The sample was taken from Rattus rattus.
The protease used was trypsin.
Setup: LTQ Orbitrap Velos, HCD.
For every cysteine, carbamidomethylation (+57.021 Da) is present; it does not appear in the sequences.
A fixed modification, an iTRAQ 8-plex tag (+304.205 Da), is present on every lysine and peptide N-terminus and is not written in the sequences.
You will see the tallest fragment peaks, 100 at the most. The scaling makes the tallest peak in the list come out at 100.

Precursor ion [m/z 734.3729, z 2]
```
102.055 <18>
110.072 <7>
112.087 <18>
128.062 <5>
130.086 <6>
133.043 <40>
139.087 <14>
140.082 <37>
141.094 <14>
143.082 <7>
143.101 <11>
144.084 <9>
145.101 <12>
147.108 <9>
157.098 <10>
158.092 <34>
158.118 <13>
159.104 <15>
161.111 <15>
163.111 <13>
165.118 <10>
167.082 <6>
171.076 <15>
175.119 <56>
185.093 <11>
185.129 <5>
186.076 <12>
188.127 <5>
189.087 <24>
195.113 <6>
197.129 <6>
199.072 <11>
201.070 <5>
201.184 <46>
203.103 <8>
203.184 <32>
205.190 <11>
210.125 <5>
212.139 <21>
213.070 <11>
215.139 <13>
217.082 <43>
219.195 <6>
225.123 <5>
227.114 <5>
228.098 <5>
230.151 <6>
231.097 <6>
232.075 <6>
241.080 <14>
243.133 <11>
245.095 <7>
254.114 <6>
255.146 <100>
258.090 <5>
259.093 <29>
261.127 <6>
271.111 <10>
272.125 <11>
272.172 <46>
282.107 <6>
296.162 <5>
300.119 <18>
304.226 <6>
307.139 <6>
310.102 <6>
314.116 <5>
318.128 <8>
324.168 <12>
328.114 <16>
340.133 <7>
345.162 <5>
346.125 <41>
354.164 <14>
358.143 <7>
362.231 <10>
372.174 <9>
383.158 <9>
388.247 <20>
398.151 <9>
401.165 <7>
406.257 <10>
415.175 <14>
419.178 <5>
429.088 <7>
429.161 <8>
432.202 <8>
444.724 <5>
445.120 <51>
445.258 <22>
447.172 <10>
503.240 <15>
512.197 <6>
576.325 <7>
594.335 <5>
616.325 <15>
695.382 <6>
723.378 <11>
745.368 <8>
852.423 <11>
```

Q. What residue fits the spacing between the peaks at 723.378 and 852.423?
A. gap=129.045; residue=glutamate (E); residue mass=129.043

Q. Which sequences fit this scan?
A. TTSEELACPR (prob. 99%)

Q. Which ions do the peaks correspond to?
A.
102.055	Imm-E
112.087	Imm-R-NH3
133.043	Imm-C(cam)
158.092	y1-NH3
175.119	y1
255.146	y2-NH3
272.172	y2
300.119	int. TSE-H2O
318.128	int. TSE
328.114	int. SEE-H2O
345.162	int. LAC
346.125	int. SEE
354.164	int. EEL-H2O
372.174	int. EEL
406.257	b1
415.175	y3-NH3
432.202	y3
447.172	int. TSEE
503.240	y4
576.325	b3-H2O
594.335	b3
616.325	y5
695.382	a4
723.378	b4
745.368	y6
852.423	b5

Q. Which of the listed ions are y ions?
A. y1, y2, y3, y4, y5 and y6.